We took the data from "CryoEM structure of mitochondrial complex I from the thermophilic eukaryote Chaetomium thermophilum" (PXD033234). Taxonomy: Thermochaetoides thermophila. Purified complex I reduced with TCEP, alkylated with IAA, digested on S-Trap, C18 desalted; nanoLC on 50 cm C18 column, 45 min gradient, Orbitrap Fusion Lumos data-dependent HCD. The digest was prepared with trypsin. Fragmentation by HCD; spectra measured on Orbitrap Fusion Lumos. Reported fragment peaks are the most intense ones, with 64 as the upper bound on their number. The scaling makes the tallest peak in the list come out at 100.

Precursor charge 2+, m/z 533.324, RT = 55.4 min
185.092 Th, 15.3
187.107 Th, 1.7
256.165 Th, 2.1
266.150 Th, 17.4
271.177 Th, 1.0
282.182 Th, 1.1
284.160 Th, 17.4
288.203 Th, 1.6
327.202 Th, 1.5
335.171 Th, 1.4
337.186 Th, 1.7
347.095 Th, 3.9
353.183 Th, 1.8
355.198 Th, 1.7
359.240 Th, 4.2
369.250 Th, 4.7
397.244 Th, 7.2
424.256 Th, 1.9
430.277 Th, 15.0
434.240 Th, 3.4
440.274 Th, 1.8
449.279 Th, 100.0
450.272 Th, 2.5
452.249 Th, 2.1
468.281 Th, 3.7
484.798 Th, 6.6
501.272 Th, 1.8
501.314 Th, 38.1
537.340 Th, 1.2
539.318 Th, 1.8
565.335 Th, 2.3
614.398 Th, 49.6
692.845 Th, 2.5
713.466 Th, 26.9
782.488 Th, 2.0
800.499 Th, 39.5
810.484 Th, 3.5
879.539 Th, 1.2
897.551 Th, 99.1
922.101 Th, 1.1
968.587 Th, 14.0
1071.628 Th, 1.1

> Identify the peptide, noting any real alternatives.
PAPSVLAAALR (very strong)

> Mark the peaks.
* 288.20 = y2
* 359.24 = y3
* 430.28 = y4
* 501.31 = y5
* 614.40 = y6
* 713.47 = y7
* 800.50 = y8
* 897.55 = y9
* 449.28 = y9^2
* 968.59 = y10
* 484.80 = y10^2
* 266.15 = b3
* 353.18 = b4
* 452.25 = b5
* 565.34 = b6
* 271.18 = y2-NH3
* 782.49 = y8-H2O
* 879.54 = y9-H2O
* 440.27 = y9-H2O^2
* 335.17 = b4-H2O
* 434.24 = b5-H2O
* 424.26 = a5
* 537.34 = a6
* 185.09 = internal PS
* 187.11 = internal SV
* 256.17 = internal LAA
* 284.16 = internal PSV
* 327.20 = internal LAAA
* 355.20 = internal APSV
* 397.24 = internal PSVL
* 468.28 = internal PSVLA
* 539.32 = internal PSVLAA

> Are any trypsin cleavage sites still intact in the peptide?
None were missed.

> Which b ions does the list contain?
b3, b4, b5 and b6.

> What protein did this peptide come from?
Cytochrome c oxidase subunit 6, mitochondrial (CTHT_0028390, G0S7J7, Chaetomium thermophilum), residues 88 to 98.

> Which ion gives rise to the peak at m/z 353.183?
The ion observed at m/z 353.183 is b4. It represents the first 4 residues (PAPS), charge 1+.